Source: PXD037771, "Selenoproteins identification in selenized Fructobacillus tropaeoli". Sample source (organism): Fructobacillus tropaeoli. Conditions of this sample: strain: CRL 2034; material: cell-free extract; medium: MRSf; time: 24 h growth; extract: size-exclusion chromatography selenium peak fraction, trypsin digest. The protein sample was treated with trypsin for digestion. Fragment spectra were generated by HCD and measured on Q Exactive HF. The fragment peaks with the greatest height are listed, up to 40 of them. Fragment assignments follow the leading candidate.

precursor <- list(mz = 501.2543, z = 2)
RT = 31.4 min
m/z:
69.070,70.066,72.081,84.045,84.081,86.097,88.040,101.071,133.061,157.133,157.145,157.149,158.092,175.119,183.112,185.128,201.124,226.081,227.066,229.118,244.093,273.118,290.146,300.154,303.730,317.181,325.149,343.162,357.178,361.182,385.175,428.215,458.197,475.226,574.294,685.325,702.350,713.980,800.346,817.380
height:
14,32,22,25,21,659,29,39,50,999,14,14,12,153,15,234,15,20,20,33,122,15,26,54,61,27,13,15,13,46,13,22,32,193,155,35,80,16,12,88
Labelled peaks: 175.12: y1; 290.15: y2; 361.18: y3; 475.23: y4; 574.29: y5; 702.35: y6; 817.38: y7; 185.13: b2; 300.15: b3; 428.22: b4; 158.09: y1-17; 273.12: y2-17; 458.20: y4-17; 685.33: y6-17; 800.35: y7-17; 157.13: a2; 201.12: internal ID-28; 229.12: internal ID; 244.09: internal DQ; 343.16: internal DQV; 357.18: internal IDQ; 72.08: imm. V; 84.05: imm. Q-17; 86.10: imm. L/I; 88.04: imm. D; 101.07: imm. Q
Call: AIDQVNADR (confident, 99%)
Modified residues: none | Calculated monoisotopic mass: 1000.4938 Da | Intensity explained: 90% | Bond coverage: 7 of 8 | From protein: Exopolysaccharide export protein/domain GumC/Wzc1 (GumC) (R53137_KAKDMLNK_00104, A0ABN9YNG7) | Location: 995-1003 | Taxon: Fructobacillus tropaeoli | Observed mass: 1000.494 Da | Order taken from the database: A1-I2